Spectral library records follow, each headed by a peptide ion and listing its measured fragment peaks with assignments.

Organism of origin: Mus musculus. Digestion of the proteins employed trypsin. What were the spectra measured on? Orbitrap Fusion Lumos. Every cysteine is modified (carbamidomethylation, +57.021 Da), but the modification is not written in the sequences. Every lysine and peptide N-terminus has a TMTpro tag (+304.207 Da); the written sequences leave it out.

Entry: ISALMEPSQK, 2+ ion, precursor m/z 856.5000
<pre>
110.071  19
116.401  8
120.081  20
123.241  7
136.075  28
136.857  7
148.941  8
150.099  8
158.092  11
173.149  10
175.119  16
177.101  9
181.587  67
185.296  9
192.314  9
197.907  8
216.097  15
221.128  29
222.156  13
230.170  71
232.177  15
234.393  10
247.144  10
249.122  24
272.160  11 "internal-SAL"
302.458  11
305.214  100 "intact tag"
323.225  13
325.187  17
334.141  11
341.780  12
360.908  9
379.329  10
388.288  37
390.303  35 "a1+"
406.225  11
406.262  14
418.298  50 "b1+"
420.159  11
433.274  14
441.665  12
451.319  77 "y1+"
458.508  9
468.278  24
500.271  12
504.309  51
505.331  26 "b2+"
510.479  10
548.372  92 "a3+"
548.634  10
576.366  40 "b3+"
583.239  10
617.393  23
651.436  11
661.455  24 "a4+"
688.431  26
689.451  52 "b4+"
763.462  100 "y4+"
820.492  24 "b5+"
941.145  10
949.533  34 "b6+"
958.012  10
1292.075  11
</pre>
Assignment confidence: high, 99%

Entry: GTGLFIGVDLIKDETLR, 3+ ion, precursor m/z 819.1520
<pre>
110.071  39
120.080  82 "immonium F"
136.075  81
155.081  38
175.118  66 "y1+"
181.097  18
181.587  32
201.123  18
215.138  16
230.170  53
254.149  28
288.202  19 "y2+"
305.214  54 "intact tag"
323.224  28
383.192  22
388.287  25
414.715  16
418.298  18
423.228  17
434.256  24
442.276  26
451.319  78
505.329  16
518.292  61 "y4+"
520.304  18 "b3+"
533.324  35
548.372  29
551.317  19
571.319  31
576.367  25
620.337  15
633.387  36 "b4+"
634.373  40
646.398  15 "y8++"
647.367  28
665.359  49
682.423  29
686.346  15
689.450  18
721.404  23
729.461  30
780.454  37 "b5+"
805.415  24
836.430  62
872.407  16
876.452  23
892.524  50
973.454  16
993.570  47
1005.493  64
1048.503  23
1049.505  100
1067.515  62
1156.632  64
1168.556  20
1263.761  31
1285.675  45
1406.808  18 "y9+"
1441.761  21
1523.915  16
1538.816  60
1562.902  48 "y11+"
2299.313  94
2455.430  53 "precursor+"
</pre>
Assignment confidence: high, 99%

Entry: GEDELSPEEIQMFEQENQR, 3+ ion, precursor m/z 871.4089
<pre>
110.071  27
120.080  26 "immonium F"
136.075  18
159.091  8
172.612  8
172.768  7
175.118  39 "y1+"
198.134  9
199.108  14
216.097  10
220.040  8
227.102  28
230.170  40
238.138  14
268.926  8
279.260  8
305.213  31 "intact tag"
309.189  8
323.225  26
331.193  42
333.208  16
356.144  39 "internal-PEE"
362.235  10 "b1+"
388.286  12
390.303  10
406.260  12
418.298  18
434.256  61
444.385  9
451.319  53
508.339  9
546.262  12 "y4+"
548.371  14
564.404  10
565.407  14
606.304  22 "b3+"
630.377  35
651.393  19
674.320  11 "y5+"
707.352  13 "a4+"
714.357  9
735.346  56 "b4+"
795.472  10
802.424  13
803.361  16 "y6+"
848.430  34 "b5+"
864.939  10
917.449  13 "b6-H2O+"
935.461  58 "b6+"
937.374  9
937.487  9
938.490  18
950.425  13 "y7+"
951.440  13
1029.485  13
1053.519  18
1081.471  18 "y8+"
1091.328  9
1192.502  12 "y9-NH3+"
1210.527  10
1323.622  10
1353.946  10
1363.364  10
1585.800  100
</pre>
Assignment confidence: high, 99%